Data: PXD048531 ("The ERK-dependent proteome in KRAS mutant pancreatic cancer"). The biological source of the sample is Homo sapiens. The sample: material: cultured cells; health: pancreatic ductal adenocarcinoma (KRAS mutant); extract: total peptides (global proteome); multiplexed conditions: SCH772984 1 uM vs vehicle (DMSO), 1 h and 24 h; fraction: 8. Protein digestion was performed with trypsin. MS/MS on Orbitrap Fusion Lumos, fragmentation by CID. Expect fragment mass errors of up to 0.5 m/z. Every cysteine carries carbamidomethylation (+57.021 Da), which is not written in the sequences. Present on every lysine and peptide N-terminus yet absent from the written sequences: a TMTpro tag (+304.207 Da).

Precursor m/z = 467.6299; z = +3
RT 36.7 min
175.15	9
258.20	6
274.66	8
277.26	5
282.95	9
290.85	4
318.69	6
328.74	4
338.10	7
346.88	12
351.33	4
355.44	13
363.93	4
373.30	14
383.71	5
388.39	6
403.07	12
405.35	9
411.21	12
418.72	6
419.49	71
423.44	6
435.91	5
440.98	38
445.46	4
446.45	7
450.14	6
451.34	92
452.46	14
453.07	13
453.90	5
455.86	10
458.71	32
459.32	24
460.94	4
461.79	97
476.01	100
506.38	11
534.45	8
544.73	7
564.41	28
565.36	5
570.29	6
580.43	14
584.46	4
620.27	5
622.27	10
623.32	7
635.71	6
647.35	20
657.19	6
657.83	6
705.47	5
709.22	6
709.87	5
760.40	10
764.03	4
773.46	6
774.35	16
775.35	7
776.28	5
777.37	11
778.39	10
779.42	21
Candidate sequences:
  IFGSQIK: moderate, 80%
  LFGSQLK: very weak, 20%
These differ only by I and L, which have the same mass.
Measured neutral mass: 1399.868 Da
Annotated peaks (best match): {"b6^2": 476.01, "p-18^3": 461.79, "y1": 451.34, "b5^2": 419.49, "y2": 564.41, "y4": 779.42, "y1 13C": 452.46, "b4^2": 355.44, "b3": 622.27, "y5^2": 418.72}